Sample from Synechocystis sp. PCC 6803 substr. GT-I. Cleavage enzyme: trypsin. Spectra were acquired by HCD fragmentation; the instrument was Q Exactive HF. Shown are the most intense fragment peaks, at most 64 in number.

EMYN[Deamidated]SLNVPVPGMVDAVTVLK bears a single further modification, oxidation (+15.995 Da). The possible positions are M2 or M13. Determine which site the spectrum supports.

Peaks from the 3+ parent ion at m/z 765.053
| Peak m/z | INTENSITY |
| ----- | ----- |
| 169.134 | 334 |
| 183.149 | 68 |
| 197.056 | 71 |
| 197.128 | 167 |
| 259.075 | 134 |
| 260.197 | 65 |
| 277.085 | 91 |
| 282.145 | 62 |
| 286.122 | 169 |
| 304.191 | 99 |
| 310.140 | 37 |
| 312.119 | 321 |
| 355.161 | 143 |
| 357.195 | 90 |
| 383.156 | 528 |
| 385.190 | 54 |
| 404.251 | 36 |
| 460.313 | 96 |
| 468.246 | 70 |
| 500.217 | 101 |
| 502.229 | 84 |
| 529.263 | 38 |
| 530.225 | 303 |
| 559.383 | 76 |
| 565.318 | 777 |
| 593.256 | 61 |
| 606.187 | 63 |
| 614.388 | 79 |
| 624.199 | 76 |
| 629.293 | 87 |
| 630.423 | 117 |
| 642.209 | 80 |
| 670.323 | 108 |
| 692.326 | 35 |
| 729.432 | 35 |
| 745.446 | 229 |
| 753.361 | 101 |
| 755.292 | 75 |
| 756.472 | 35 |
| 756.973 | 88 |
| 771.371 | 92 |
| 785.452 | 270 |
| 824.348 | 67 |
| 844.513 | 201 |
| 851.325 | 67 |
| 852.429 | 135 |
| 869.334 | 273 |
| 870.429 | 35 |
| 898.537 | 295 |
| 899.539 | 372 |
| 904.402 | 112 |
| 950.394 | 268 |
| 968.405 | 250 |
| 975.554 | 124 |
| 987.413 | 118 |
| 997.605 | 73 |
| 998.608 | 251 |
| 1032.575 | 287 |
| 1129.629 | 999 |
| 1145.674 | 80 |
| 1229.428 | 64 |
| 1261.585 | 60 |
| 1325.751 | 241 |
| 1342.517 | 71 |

It is on M2, making the peptide EM[Oxidation]YN[Deamidated]SLNVPVPGMVDAVTVLK. M2 fits y11^2 at 565.318, y10 at 1032.575 and y11 at 1129.629; the alternative, M13, fails to.

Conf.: very likely
Peak annotations: {"169.134": "int. VP-CO", "197.128": "int. VP", "259.075": "b2-H2O", "260.197": "y2", "277.085": "b2", "286.122": "int. PGM", "385.190": "int. VPGM", "460.313": "y4", "500.217": "int. PGMVD", "559.383": "y5", "565.318": "y11^2", "624.199": "b5-H2O", "630.423": "y6", "642.209": "b5", "745.446": "y7", "755.292": "b6", "844.513": "y8", "851.325": "b7-H2O", "869.334": "b7", "904.402": "b8-CH4SO", "950.394": "b8-H2O", "968.405": "b8", "975.554": "y9", "1032.575": "y10", "1129.629": "y11", "1261.585": "b11", "1325.751": "y13"}